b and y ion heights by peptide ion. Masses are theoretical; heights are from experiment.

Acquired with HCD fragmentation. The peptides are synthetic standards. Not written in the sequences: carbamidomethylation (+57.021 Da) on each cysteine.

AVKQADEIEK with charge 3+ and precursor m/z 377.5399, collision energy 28
"147.11","100"(y1) "171.11","27"(b2)
"276.16","36"(y2) "389.24","27"(y3)
"427.27","25"(b4) "480.75","69"(y8++)
"518.28","27"(y4) "633.31","18"(y5)
"704.35","33"(y6) "832.40","42"(y7)

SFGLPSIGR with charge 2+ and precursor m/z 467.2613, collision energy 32
"175.12","3"(y1) "232.14","1"(y2)
"235.11","22"(b2) "265.16","8"(y5++)
"292.13","52"(b3) "345.22","1"(y3)
"405.21","1"(b4) "432.26","3"(y4)
"529.31","100"(y5) "642.39","4"(y6)
"699.41","45"(y7)

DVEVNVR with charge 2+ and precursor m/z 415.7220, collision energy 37
"175.12","35"(y1) "215.10","21"(b2)
"274.19","9"(y2) "388.23","26"(y3)
"487.30","49"(y4) "616.34","100"(y5)

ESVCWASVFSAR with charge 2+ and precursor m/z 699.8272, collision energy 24
"175.12","5"(y1) "217.08","8"(b2)
"246.16","6"(y2) "316.15","9"(b3)
"333.19","19"(y3) "476.18","15"(b4)
"480.26","42"(y4) "542.26","43"(y9++)
"579.32","19"(y5) "591.79","15"(y10++)
"662.26","6"(b5) "666.36","77"(y6)
"733.30","4"(b6) "737.39","100"(y7)
"919.40","1"(b8) "923.47","83"(y8)
"1083.50","59"(y9) "1182.57","5"(y10)

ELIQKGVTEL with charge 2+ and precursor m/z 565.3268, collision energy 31
"132.10","45"(y1) "243.13","100"(b2)
"261.14","4"(y2) "362.19","9"(y3)
"435.26","4"(b8++) "444.26","5"(y8++)
"499.78","32"(b9++) "646.38","30"(y6)
"768.46","14"(b7) "774.44","23"(y7)
"869.51","6"(b8) "887.52","38"(y8)
"998.55","8"(b9)

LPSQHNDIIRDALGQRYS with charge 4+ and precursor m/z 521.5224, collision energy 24
"211.14","4"(b2) "589.82","4"(y10++)
"624.98","32"(y16+++) "646.36","4"(y11++)
"657.33","100"(y17+++)

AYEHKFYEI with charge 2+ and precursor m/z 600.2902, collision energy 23
"132.10","9"(y1) "235.11","25"(b2)
"261.14","7"(y2) "364.15","9"(b3)
"418.72","6"(y6++) "424.21","5"(y3)
"470.22","5"(b7++) "483.24","32"(y7++)
"501.21","8"(b4) "534.74","100"(b8++)
"564.77","18"(y8++) "571.28","5"(y4)
"629.30","8"(b5) "699.37","11"(y5)
"776.37","15"(b6) "836.43","24"(y6)
"939.44","26"(b7) "965.47","32"(y7)
"1068.48","17"(b8)

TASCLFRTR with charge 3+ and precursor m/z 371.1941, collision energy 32
"173.09","14"(b2) "175.12","33"(y1)
"276.17","8"(y2) "290.17","4"(y4++)
"346.71","9"(y5++) "426.73","16"(y6++)
"432.27","2"(y3) "470.25","100"(y7++)
"505.76","58"(y8++) "579.34","3"(y4)
"692.42","3"(y5)

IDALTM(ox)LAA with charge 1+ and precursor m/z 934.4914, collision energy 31
"229.12","23"(b2) "274.18","12"(y3)
"300.16","90"(b3) "413.24","27"(b4)
"421.21","24"(y4) "514.29","28"(b5)
"522.26","14"(y5) "661.32","100"(b6)
"774.41","34"(b7) "845.44","13"(b8)

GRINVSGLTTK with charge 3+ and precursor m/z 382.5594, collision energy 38
"147.11","30"(y1) "175.11","7"(y3++)
"214.13","31"(b2) "248.16","49"(y2)
"327.21","12"(b3) "349.21","28"(y3)
"399.24","3"(b8++) "441.26","100"(b4)
"462.29","4"(y4) "519.31","18"(y5)
"540.33","11"(b5) "606.35","14"(y6)
"684.38","3"(b7)